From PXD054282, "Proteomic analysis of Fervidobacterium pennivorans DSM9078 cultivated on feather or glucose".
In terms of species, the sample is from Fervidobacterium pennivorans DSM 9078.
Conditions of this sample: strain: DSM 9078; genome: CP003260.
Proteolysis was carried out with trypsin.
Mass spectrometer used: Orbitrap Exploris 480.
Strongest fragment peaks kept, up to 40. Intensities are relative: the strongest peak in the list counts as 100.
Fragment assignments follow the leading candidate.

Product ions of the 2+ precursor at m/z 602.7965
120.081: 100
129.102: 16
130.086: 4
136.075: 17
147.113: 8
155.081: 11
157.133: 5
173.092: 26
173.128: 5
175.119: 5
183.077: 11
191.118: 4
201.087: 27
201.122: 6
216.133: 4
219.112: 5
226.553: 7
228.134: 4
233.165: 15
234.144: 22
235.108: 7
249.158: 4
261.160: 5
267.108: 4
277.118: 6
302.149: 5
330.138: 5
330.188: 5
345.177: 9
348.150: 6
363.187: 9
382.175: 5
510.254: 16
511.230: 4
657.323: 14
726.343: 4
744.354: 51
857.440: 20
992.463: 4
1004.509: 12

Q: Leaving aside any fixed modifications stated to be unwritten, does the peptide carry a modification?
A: Negative.

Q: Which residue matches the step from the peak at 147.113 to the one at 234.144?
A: Gap 87.031: serine (S), residue mass 87.032.

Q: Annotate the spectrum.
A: 147.113 (y1), 234.144 (y2), 363.187 (y3), 510.254 (y4), 657.323 (y5), 744.354 (y6), 857.440 (y7), 1004.509 (y8), 201.087 (b2), 129.102 (y1-H2O), 130.086 (y1-NH3), 216.133 (y2-H2O), 345.177 (y3-H2O), 726.343 (y6-H2O), 183.077 (b2-H2O), 173.092 (a2), 173.128 (internal LS-CO), 191.118 (internal AF-CO), 201.122 (internal LS), 219.112 (internal AF), 233.165 (internal FL-CO), 235.108 (internal SF), 261.160 (internal FL), 277.118 (internal FE), 382.175 (internal SFF), 120.081 (Imm-F)

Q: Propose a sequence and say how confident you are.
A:
#1 EAFLSFFESK (99%)

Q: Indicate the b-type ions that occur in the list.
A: b2.

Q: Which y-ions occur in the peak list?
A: y1, y2, y3, y4, y5, y6, y7 and y8.

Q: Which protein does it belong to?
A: Alanine--tRNA ligase (alaS, H9U9P0), residues 11 to 20.

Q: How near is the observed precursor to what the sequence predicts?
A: Theoretical m/z = 602.7979, thus error = -2.3 ppm.